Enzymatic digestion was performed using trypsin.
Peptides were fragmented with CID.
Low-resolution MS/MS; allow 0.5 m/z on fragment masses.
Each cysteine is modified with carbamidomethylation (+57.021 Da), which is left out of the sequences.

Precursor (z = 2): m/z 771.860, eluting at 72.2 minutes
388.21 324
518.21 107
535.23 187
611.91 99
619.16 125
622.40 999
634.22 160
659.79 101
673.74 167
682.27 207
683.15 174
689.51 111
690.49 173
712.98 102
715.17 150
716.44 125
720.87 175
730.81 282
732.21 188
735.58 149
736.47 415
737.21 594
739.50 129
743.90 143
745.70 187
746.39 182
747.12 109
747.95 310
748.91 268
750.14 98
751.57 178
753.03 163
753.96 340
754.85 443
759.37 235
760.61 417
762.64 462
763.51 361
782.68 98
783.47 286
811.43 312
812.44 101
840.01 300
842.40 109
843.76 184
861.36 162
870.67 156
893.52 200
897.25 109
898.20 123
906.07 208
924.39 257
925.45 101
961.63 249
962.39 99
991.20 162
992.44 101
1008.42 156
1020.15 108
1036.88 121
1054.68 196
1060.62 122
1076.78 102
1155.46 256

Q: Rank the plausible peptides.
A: {"M(+15.99)EDNLLEFFPSGK": 0.99}

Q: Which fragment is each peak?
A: 762.64 (precursor-H2O^2); 388.21 (y4); 811.43 (y7); 924.39 (y8); 1155.46 (b9); 682.27 (y6); 732.21 (b6); 535.23 (y5); 861.36 (b7); 1008.42 (b8); 619.16 (b5); 518.21 (y5-NH3); 812.44 (y7+i); 925.45 (y8+i)

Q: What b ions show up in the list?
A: b5, b6, b7, b8 and b9.

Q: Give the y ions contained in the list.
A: y4, y5, y6, y7 and y8.

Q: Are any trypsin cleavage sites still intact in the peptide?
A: It has none.

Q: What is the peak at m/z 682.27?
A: The signal at m/z 682.27 corresponds to y6, namely the last 6 residues (FFPSGK), charge 1+.